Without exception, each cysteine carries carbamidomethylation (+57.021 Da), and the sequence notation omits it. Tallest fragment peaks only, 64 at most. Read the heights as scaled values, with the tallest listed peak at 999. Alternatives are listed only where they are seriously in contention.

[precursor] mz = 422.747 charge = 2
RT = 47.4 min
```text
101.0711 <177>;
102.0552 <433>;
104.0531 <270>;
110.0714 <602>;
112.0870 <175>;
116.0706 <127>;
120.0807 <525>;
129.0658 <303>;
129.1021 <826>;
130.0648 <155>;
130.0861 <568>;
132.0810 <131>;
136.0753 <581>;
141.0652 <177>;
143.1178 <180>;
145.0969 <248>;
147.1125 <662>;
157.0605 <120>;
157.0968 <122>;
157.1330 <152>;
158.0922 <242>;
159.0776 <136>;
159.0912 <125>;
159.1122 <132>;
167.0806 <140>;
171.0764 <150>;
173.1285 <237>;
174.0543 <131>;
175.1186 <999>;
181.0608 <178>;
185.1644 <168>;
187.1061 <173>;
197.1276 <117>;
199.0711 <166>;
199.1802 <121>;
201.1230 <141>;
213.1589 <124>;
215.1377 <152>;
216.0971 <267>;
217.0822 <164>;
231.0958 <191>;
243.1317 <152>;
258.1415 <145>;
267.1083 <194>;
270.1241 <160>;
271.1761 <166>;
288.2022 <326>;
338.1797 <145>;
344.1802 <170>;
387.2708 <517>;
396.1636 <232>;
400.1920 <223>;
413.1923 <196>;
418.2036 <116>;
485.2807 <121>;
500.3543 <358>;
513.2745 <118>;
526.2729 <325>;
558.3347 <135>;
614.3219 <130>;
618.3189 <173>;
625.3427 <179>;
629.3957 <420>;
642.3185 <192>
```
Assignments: y1+ at 175.1186 | y2+ at 288.2022 | y3+ at 387.2708 | y4+ at 500.3543 | y5+ at 629.3957 | b2+ at 216.0971 | y1-NH3+ at 158.0922 | y2-NH3+ at 271.1761 | b2-NH3+ at 199.0711 | imm E at 102.0552 | imm R-NH3 at 112.0870
Proposed peptide: TNELVIR (prob. 98%)
Modifications: none
Explained intensity: 26%
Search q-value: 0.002

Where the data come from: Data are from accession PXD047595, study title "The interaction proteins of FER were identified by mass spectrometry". The biological material was derived from Arabidopsis thaliana. The sample: genotype: FER-GFP transgenic; treatment: FER-GFP pull-down. Digestion: trypsin. Fragmentation by HCD; spectra measured on Q Exactive Plus.